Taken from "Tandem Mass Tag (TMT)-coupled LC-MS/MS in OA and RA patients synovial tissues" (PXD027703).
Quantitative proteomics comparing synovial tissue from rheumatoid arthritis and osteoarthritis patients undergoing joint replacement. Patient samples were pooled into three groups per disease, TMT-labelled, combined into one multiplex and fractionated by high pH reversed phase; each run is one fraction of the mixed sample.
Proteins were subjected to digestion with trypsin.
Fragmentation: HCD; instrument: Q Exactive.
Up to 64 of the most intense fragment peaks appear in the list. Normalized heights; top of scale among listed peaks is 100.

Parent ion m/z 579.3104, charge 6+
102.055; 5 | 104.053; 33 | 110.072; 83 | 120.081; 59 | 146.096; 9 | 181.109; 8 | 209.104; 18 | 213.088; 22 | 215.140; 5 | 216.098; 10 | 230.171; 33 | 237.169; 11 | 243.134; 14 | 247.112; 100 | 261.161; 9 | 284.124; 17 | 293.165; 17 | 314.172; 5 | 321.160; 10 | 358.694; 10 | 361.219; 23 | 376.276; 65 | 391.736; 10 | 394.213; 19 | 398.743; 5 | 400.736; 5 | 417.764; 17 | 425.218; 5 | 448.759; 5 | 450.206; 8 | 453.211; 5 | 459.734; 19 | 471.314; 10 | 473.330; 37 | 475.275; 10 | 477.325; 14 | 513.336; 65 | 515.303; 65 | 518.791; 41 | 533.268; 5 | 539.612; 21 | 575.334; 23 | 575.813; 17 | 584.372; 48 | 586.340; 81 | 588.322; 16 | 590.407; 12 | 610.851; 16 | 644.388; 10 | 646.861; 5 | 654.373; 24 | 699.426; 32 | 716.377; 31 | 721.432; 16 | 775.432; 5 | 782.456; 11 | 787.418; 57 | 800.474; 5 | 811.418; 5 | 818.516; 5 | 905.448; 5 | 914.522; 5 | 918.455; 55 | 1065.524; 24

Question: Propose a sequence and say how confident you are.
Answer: [TMT6plex]-VADALTNAVAHVDDM[Oxidation]PNALSALSDLHAHK[TMT6plex], 99%

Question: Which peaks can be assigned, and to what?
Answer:
ion	m/z
immonium H	110.072
b4	586.340
y1	376.276
b3	515.303
y2	513.336
y3	584.372
y7^2	518.791
immonium M	104.053
cleaved tag	230.171
b5	699.426
y10^2	654.373
y4^2	361.219
y8^2	575.334
internal AH	209.104
y5^2	417.764
y4	721.432
y9^2	610.851
b6-18	782.456
internal TN	216.098
y6^2	475.275
internal AH-28	181.109
b14^2	811.418
b6	800.474
internal LT	215.140
b11^2	646.861
internal SDLH	453.211
b7	914.522

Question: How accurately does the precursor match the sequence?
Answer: The m/z should be 579.3078 in theory, so the error is +4.5 ppm.